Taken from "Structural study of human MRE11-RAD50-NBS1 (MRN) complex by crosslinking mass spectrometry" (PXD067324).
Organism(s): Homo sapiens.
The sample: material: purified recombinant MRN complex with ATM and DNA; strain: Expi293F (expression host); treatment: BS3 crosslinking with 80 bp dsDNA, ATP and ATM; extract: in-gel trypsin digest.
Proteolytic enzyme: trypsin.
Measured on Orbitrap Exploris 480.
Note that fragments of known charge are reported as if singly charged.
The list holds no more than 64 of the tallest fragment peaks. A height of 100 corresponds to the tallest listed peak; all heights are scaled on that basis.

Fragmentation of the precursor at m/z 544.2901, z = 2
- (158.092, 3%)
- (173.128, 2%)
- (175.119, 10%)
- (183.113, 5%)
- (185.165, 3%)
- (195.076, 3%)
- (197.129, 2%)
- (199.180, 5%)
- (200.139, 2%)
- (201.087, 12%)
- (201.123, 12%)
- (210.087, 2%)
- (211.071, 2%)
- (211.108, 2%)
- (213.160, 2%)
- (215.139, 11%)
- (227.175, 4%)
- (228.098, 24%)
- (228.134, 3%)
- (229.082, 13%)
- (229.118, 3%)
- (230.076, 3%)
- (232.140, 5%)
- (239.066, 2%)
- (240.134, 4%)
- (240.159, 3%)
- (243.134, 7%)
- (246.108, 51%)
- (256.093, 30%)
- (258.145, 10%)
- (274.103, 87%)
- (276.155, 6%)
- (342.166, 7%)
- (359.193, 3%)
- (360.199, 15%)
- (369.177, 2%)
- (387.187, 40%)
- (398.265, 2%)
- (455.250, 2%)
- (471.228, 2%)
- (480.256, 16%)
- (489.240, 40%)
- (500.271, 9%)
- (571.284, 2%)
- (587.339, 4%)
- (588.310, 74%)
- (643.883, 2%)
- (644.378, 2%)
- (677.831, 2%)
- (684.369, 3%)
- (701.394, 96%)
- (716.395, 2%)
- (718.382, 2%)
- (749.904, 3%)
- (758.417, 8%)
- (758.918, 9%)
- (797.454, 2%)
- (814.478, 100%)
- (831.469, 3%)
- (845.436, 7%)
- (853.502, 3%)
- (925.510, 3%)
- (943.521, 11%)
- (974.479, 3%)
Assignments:
m/z 175.119: y1
m/z 232.140: y2
m/z 360.199: y3
m/z 489.240: y4
m/z 588.310: y5
m/z 701.394: y6
m/z 814.478: y7
m/z 943.521: y8
m/z 274.103: b2
m/z 387.187: b3
m/z 500.271: b4
m/z 158.092: y1-NH3
m/z 471.228: y4-H2O
m/z 571.284: y5-NH3
m/z 684.369: y6-NH3
m/z 797.454: y7-NH3
m/z 925.510: y8-H2O
m/z 256.093: b2-H2O
m/z 369.177: b3-H2O
m/z 246.108: a2
m/z 359.193: a3
m/z 185.165: int. LV-CO
m/z 199.180: int. LL-CO
m/z 201.123: int. VE-CO
m/z 211.108: int. VE-H2O
m/z 213.160: int. LV
m/z 215.139: int. EL-CO
m/z 227.175: int. LL
m/z 229.118: int. VE
m/z 243.134: int. EL
Suggested sequence: (+57.02)-SELLVEQGR
How sure: good
Error: -1.2 ppm
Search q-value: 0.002
Species: Homo sapiens
Neutral mass: 1086.566 Da
Order not shown by the fragments: none